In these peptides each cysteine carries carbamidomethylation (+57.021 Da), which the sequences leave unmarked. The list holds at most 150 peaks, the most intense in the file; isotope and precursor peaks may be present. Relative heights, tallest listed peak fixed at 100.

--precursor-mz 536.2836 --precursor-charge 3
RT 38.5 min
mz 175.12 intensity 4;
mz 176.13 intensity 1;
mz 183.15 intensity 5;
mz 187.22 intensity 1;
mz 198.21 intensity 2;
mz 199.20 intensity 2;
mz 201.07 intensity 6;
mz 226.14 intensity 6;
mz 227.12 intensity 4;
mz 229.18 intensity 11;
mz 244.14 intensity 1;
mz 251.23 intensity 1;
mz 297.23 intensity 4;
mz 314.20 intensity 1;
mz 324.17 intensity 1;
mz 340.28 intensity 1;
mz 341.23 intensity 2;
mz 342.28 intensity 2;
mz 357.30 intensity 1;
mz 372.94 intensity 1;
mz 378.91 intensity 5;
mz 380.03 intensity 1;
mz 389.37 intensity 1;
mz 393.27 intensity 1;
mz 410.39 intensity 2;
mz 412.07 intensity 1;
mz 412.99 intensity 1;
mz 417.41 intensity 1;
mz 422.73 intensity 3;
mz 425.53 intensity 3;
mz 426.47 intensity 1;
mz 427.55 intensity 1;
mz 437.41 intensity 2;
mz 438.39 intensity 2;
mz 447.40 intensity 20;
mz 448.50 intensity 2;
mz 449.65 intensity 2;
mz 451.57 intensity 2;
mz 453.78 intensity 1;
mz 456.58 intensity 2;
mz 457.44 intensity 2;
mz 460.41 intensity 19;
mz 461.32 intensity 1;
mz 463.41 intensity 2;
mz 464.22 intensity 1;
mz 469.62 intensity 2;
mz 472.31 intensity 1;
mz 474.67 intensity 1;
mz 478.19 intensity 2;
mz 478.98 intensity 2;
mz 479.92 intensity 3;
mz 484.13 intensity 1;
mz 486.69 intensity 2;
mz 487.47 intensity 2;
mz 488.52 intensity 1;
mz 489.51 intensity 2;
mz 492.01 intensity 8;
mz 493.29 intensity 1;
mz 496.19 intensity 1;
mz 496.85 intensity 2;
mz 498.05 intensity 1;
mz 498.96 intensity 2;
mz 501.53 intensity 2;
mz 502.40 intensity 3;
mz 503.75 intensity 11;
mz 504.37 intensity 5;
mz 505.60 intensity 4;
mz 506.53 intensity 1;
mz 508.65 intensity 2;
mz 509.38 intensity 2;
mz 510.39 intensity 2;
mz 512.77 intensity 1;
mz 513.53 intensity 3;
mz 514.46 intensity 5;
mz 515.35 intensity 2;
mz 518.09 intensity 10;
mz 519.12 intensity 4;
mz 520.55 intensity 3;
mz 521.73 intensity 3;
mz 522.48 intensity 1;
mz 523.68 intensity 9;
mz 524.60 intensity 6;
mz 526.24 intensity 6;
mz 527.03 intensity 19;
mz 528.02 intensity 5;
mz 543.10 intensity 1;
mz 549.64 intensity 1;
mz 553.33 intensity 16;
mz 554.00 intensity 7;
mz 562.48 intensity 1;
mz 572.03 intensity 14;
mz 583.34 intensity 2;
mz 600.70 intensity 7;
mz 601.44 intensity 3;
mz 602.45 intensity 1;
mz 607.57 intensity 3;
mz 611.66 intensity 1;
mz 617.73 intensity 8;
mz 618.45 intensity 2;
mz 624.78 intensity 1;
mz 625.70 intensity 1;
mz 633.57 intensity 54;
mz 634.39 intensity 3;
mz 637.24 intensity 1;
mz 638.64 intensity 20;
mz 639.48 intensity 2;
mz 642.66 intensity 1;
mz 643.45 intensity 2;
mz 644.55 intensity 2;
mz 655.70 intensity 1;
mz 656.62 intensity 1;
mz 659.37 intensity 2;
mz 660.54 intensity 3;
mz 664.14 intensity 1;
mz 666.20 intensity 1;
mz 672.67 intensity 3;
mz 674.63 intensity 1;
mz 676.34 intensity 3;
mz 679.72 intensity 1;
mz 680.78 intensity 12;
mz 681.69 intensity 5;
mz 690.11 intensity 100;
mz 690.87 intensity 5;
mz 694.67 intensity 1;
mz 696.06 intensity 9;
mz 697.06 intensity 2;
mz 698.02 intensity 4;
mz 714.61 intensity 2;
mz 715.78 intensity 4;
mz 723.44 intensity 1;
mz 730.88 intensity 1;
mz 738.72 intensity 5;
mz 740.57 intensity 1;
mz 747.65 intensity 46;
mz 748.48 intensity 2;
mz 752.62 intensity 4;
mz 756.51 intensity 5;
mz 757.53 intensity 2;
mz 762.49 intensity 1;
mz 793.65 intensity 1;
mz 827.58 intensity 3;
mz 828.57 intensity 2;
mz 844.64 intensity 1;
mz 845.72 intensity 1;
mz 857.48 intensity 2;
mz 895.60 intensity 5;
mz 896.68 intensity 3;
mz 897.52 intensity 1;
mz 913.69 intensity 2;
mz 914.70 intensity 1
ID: LDLCVLHPEQNLR (near certain)
Modifications: only the fixed ones | Calculated mass: 1605.8297 Da | Mass error: -0.5 ppm | Intensity explained: 45% | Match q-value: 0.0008 | Source protein: Uncharacterized protein (Tb09.244.2670, Q38CY1) | Residues: 114-126 | Organism: Trypanosoma brucei | Measured neutral mass: 1605.829 Da | Stretches of unproven order: E9-L12
Peak assignments: [(175.12, "y1 +R"), (659.37, "y5"), (756.51, "y6 +P"), (447.40, "y7 2+ +H"), (503.75, "y8 2+ +L"), (553.33, "y9 2+ +V"), (633.57, "y10 2+ +C"), (690.11, "y11 2+ +L"), (460.41, "y11 3+"), (747.65, "y12 2+ +D"), (229.18, "b2 +LD"), (601.44, "b5 +LCV"), (680.78, "y11-H2O 2+"), (201.07, "a2"), (602.45, "b5 iso1"), (757.53, "y6 iso1")]

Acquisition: Source species: Trypanosoma brucei brucei TREU927. Sample details: strain: TREU927; material: affinity-purified mitoribosomal small subunit assembly intermediate. Protein cleavage by trypsin. Instrument = LTQ Orbitrap Elite. Fragment m/z values are accurate only to about 0.5.